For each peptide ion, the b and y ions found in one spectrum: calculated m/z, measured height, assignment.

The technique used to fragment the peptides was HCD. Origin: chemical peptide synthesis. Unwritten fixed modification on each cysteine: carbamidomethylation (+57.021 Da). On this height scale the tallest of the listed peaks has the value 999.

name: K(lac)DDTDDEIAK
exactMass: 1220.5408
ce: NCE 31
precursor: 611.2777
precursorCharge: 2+
peak|m/z (Th)|Relative intensity|Annotation
1|147.113|561|y1+
2|218.150|694|y2+
3|288.155|45|y5++
4|316.150|720|b2+
5|331.234|334|y3+
6|396.193|8|y7++
7|431.177|299|b3+
8|460.277|248|y4+
9|511.220|140|y9++
10|532.225|50|b4+
11|538.225|11|b9++
12|575.304|214|y5+
13|647.252|66|b5+
14|690.330|271|y6+
15|762.279|135|b6+
16|791.378|355|y7+
17|891.321|141|b7+
18|906.405|999|y8+
19|1004.405|94|b8+
20|1021.432|963|y9+

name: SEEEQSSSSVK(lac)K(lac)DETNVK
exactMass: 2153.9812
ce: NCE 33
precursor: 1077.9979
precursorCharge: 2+
peak|m/z (Th)|Relative intensity|Annotation
1|147.113|205|y1+
2|217.082|848|b2+
3|246.181|147|y2+
4|346.124|347|b3+
5|360.224|254|y3+
6|461.272|319|y4+
7|475.167|298|b4+
8|590.314|390|y5+
9|603.226|140|b5+
10|705.341|601|y6+
11|905.457|627|y7+
12|1034.482|470|y17++
13|1105.573|999|y8+
14|1204.642|286|y9+
15|1291.674|420|y10+
16|1378.706|452|y11+
17|1465.738|363|y12+
18|1552.770|565|y13+

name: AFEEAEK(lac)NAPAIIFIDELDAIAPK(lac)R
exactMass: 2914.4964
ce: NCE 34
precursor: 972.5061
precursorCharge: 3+
peak|m/z (Th)|Relative intensity|Annotation
1|175.119|351|y1+
2|219.113|81|b2+
3|348.155|66|b3+
4|375.235|24|y2+
5|472.288|978|y3+
6|477.198|61|b4+
7|531.741|37|b9++
8|543.325|999|y4+
9|548.235|57|b5+
10|580.267|27|b10++
11|615.786|63|b11++
12|656.409|411|y5+
13|672.328|82|b12++
14|677.278|87|b6+
15|727.446|419|y6+
16|728.870|51|b13++
17|842.473|587|y7+
18|843.477|239|y14++
19|858.946|52|b15++
20|877.394|89|b7+
21|955.557|263|y8+
22|991.437|95|b8+
23|1062.474|497|b9+
24|1084.600|164|y9+
25|1199.627|349|y10+
26|1230.564|171|b11+
27|1284.681|145|y22++
28|1312.711|143|y11+
29|1343.648|148|b12+
30|1349.203|23|y23++
31|1456.732|54|b13+
32|1459.779|142|y12+
33|1572.863|51|y13+

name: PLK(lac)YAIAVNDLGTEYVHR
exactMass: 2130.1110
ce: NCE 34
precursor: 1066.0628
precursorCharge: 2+
peak|m/z (Th)|Relative intensity|Annotation
1|175.119|520|y1+
2|211.144|153|b2+
3|312.178|180|y2+
4|411.260|999|b3+
5|574.310|307|y4+
6|574.324|307|b4+
7|645.361|476|b5+
8|703.352|113|y5+
9|804.400|133|y6+
10|861.421|115|y7+
11|974.505|458|y8+
12|1203.575|315|y10+
13|1302.644|396|y11+
14|1373.681|383|y12+
15|1486.765|213|y13+
16|1720.865|130|y15+
17|1720.879|130|b15+

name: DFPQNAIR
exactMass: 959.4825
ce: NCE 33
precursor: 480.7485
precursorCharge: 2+
peak|m/z (Th)|Relative intensity|Annotation
1|175.119|234|y1+
2|263.103|48|b2+
3|288.203|118|y2+
4|301.174|11|y5++
5|349.701|640|y6++
6|359.240|53|y3+
7|423.235|12|y7++
8|473.283|439|y4+
9|601.342|485|y5+
10|698.394|999|y6+

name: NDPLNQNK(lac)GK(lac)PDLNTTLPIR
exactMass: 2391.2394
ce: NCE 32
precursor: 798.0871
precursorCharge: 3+
peak|m/z (Th)|Relative intensity|Annotation
1|175.119|232|y1+
2|230.077|152|b2+
3|288.203|65|y2+
4|327.130|116|b3+
5|385.256|382|y3+
6|440.214|290|b4+
7|498.340|108|y4+
8|498.741|38|b8++
9|527.252|5|b9++
10|554.257|44|b5+
11|570.325|315|y10++
12|599.388|204|y5+
13|627.310|48|b10++
14|670.383|74|y11++
15|682.315|101|b6+
16|700.435|266|y6+
17|814.478|335|y7+
18|927.562|274|y8+
19|996.474|87|b8+
20|1042.589|124|y9+
21|1053.496|128|b9+
22|1082.092|11|y18++
23|1139.642|999|y10+
24|1253.612|60|b10+
25|1339.758|49|y11+
26|1396.779|18|y12+

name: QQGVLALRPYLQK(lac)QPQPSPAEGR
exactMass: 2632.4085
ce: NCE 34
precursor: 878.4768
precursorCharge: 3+
peak|m/z (Th)|Relative intensity|Annotation
1|175.119|209|y1+
2|181.095|11|y3++
3|232.140|231|y2+
4|257.124|68|b2+
5|265.140|14|y5++
6|314.146|49|b3+
7|357.182|45|y7++
8|361.183|19|y3+
9|413.214|20|b4+
10|432.220|10|y4+
11|469.738|22|y9++
12|529.273|141|y5+
13|616.305|36|y6+
14|713.358|715|y7+
15|784.451|25|b13++
16|841.416|49|y8+
17|866.521|20|b8+
18|884.455|47|y15++
19|938.469|999|y9+
20|962.505|23|y16++
21|1019.047|67|y17++
22|1054.566|145|y18++
23|1066.528|79|y10+
24|1111.108|209|y19++
25|1160.642|28|y20++
26|1189.153|347|y21++
27|1239.721|31|b11+
28|1253.182|20|y22++
29|1266.644|64|y11+
30|1367.779|122|b12+
31|1394.702|18|y12+
32|1567.896|19|b13+
33|1695.954|27|b14+
34|1767.902|42|y15+

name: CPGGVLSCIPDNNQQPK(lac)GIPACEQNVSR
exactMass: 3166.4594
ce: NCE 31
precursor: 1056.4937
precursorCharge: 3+
peak|m/z (Th)|Relative intensity|Annotation
1|175.119|471|y1+
2|238.135|19|y4++
3|262.151|311|y2+
4|302.164|46|y5++
5|315.112|25|b3+
6|475.262|112|y4+
7|603.321|39|y5+
8|732.363|188|y6+
9|892.394|19|y7+
10|1230.590|86|y11+
11|1283.080|10|b23++
12|1292.598|346|y22++
13|1384.598|18|b13+
14|1640.716|999|b15+
15|1737.768|262|b16+